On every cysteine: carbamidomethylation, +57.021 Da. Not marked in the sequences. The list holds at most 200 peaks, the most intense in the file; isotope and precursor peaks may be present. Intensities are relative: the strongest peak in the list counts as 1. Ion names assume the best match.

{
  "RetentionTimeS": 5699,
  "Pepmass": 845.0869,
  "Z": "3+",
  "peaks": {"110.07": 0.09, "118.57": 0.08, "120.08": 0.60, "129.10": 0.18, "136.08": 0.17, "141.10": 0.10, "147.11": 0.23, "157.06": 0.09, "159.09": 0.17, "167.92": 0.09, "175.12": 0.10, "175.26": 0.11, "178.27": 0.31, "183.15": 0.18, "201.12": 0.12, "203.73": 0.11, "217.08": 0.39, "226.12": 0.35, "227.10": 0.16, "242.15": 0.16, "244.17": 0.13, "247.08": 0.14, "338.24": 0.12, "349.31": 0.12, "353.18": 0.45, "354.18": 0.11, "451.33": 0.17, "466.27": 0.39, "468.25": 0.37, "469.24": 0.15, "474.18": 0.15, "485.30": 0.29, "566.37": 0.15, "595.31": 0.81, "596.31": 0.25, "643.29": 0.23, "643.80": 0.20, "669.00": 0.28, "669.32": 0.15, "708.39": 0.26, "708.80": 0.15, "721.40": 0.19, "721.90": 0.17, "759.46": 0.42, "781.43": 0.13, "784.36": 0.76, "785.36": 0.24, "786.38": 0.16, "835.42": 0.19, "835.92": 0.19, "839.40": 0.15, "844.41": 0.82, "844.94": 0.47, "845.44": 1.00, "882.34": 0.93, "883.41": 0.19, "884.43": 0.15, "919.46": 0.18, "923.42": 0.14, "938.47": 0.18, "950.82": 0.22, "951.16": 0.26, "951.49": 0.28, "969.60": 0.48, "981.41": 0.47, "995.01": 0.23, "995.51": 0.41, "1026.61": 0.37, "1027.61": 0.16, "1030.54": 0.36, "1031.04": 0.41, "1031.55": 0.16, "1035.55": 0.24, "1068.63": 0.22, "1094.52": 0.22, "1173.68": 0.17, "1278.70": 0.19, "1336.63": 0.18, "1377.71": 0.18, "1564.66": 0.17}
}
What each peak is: 120.08 = immonium F, 969.60 = y9+, 759.46 = y7+, 995.51 = y18++ M+1, 1031.04 = y19++ M+1, 217.08 = b2+, 1026.61 = y10+, 1030.54 = y19++, 485.30 = y9++, 995.01 = y18++, 147.11 = y1+, 129.10 = y1-H2O+, 938.47 = y17++, 1173.68 = y11+, 1564.66 = b14+, 1027.61 = y10+ M+1, 1031.55 = y19++ M+2, 839.40 = parent-NH3+++, 474.18 = b4+, 110.07 = immonium H
Matches:
1. TDEQALEDHFSSFGPISEVVVVK | strong
Elemental formula: C113H173N27O39
Mass error: +0.2 ppm
Intensity explained: 27%
Source protein: RNA-binding protein 3 (RBM3, P98179)
Measured neutral mass: 2532.239 Da
Peptide ends: one end was not made by the enzyme
Order not shown by the fragments: T1-D2, E3-Q4, E7-S12, P15-I16, S17-V22

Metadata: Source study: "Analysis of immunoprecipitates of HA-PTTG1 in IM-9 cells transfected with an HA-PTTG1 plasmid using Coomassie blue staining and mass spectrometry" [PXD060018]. The sample originates from Homo sapiens. Recorded for this sample: strain: IM-9; material: cells; genotype: overexpression of HA-PTTG1; treatment: anti-HA immunoprecipitation (bait HA-PTTG1); extract: anti-HA agarose immunoprecipitate, SDS-PAGE gel bands. Proteins were cut into peptides with trypsin. Acquisition details: instrument LTQ Orbitrap, fragmentation HCD.